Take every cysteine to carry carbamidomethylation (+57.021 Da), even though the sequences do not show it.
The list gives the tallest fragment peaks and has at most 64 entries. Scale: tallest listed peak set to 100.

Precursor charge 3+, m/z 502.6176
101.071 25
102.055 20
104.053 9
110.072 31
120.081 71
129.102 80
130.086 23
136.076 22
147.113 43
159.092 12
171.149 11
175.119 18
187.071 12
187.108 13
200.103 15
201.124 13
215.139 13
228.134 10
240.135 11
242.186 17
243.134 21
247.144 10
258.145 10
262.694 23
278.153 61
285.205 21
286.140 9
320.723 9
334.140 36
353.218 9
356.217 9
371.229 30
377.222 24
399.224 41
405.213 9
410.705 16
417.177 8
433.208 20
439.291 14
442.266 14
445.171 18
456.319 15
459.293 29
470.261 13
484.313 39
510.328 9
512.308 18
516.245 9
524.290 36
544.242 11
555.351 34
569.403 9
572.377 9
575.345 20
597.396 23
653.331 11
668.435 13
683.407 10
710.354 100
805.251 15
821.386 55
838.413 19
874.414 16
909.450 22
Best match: IKELIAQGEFVMK
Reliability: 0.99
Mods: none | Elemental formula: C69H116N16O19S | Theoretical neutral mass: 1504.8323 Da | Precursor mass error: -0.9 ppm | Intensity explained: 66% | Precursor neutral mass: 1504.831 Da | Residues whose order the peaks leave open: I1-K2
Peak labels:
710.354: y6
129.102: y1-H2O
120.081: F immonium
278.153: y2
821.386: y7-NH3
147.113: y1
484.313: b4
334.140: int(GEF)
524.290: y4
371.229: b3
101.071: Q immonium
377.222: y3
597.396: b5
130.086: y1-NH3
909.450: y8
243.134: int(EL)
433.208: int(GEFV)
102.055: E immonium
838.413: y7
242.186: b2
410.705: y7-H2O²⁺
200.103: int(AQ)
456.319: a4
668.435: b6
215.139: int(EL-CO)
187.071: int(GE)
653.331: y5
240.135: int(KE-H2O)
258.145: int(KE)
247.144: int(FV)
356.217: int(ELI)
104.053: M immonium
353.218: b3-H2O
569.403: a5

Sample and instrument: The specimen is from Homo sapiens. The sample: material: bladder tissue; method: LC-MS/MS, Q Exactive HF. The proteins underwent trypsin digestion. MS/MS fragmentation: HCD.